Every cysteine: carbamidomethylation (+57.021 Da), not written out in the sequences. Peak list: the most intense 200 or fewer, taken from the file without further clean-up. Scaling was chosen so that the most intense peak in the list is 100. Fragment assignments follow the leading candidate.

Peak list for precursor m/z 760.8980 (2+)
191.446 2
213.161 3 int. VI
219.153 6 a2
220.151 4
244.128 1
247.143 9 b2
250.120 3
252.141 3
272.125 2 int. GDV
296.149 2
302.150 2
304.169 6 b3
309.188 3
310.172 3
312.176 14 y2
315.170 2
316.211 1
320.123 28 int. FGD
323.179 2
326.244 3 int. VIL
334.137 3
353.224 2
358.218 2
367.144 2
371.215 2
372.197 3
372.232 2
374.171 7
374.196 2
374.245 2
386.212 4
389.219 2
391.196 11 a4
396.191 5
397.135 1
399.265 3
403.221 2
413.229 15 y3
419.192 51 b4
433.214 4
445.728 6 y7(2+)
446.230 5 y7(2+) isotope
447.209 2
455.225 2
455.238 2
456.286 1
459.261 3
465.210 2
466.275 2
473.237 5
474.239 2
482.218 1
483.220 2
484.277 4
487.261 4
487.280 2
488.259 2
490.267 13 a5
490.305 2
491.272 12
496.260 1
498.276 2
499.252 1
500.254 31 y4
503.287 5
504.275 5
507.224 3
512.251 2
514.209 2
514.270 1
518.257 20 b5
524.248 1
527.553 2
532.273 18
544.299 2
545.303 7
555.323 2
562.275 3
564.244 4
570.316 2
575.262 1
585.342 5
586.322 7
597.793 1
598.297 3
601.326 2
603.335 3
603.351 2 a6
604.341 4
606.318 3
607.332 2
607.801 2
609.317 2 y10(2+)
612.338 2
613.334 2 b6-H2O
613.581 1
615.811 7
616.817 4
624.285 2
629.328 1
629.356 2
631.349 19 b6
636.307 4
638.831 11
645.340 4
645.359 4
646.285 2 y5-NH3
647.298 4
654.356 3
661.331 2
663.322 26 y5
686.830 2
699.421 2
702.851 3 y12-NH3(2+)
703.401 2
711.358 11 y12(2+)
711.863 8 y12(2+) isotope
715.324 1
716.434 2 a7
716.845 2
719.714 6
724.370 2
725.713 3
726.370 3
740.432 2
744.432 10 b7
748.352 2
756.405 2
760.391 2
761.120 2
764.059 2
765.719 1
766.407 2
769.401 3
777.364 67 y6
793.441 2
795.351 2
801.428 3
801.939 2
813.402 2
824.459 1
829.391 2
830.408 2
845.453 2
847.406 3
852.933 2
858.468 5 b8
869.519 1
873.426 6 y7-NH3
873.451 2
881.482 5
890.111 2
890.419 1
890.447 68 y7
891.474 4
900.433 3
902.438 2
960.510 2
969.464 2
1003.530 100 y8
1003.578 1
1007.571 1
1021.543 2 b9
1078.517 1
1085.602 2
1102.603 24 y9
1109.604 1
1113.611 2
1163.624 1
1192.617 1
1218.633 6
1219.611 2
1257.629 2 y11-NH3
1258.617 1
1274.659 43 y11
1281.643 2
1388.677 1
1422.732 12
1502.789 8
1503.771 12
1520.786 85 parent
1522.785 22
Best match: VFGDVILNYSTHR, probability 0.99
Modified residues: none
Molecular formula: C69H105N19O20
Calculated mass: 1519.7783 Da
Precursor error: +2.1 ppm
Share of listed intensity explained: 62%
Backbone bonds with an ion: 11 of 12
From protein: Small-conductance mechanosensitive channel (mcsS, A0A0H3CDV2)
Protein positions: 183-195
Species: Caulobacter vibrioides
Observed mass: 1519.781 Da
Order not fixed by the main ion series: H12-R13

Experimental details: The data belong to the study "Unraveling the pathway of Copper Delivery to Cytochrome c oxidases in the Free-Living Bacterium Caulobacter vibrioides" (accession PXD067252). Organism(s): Caulobacter vibrioides NA1000. Experimental condition: strain: NA1000; material: whole cells. The protein sample was treated with trypsin for digestion. The instrument used was timsTOF Pro.